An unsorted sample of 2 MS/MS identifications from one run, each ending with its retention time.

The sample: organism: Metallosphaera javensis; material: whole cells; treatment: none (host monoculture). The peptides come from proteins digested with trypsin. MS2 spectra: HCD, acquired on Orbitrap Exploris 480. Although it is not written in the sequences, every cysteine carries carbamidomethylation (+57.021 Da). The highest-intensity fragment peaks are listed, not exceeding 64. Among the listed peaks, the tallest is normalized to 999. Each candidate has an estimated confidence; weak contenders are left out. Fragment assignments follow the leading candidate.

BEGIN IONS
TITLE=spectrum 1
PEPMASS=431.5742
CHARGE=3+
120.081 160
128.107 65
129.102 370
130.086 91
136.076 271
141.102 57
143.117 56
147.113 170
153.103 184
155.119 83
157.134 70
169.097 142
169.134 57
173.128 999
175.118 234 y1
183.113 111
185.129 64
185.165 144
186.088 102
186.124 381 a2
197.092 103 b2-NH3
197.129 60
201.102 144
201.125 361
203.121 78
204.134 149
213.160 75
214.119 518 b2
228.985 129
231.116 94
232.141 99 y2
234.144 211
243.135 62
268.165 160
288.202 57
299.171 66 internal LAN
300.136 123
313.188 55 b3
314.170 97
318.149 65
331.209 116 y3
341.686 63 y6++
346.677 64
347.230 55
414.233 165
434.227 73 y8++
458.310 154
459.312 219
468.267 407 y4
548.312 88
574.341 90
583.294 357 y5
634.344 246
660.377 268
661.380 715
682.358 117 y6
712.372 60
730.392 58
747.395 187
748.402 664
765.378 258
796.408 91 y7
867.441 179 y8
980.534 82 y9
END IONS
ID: VNVLANVN[+0.9840]HVGR
Estimated confidence: 0.99
Elution time: 31.9 minutes

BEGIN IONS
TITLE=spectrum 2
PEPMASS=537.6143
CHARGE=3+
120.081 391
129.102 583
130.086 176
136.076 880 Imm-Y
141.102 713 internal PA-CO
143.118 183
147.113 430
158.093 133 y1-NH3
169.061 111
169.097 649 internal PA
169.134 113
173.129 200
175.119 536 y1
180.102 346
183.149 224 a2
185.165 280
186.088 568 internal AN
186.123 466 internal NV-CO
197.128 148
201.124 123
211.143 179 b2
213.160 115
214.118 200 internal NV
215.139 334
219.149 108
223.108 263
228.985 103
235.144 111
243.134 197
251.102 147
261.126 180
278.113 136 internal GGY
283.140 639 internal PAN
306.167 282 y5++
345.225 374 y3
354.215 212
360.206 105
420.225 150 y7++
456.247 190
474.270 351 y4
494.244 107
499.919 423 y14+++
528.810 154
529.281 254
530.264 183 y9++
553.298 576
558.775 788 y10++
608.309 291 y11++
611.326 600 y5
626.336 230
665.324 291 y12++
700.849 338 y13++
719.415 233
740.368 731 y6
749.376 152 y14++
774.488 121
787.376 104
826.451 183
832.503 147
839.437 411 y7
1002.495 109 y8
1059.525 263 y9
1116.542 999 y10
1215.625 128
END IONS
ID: IPANVGGYVEHEGIR
Estimated confidence: 0.99
Elution time: 35.8 minutes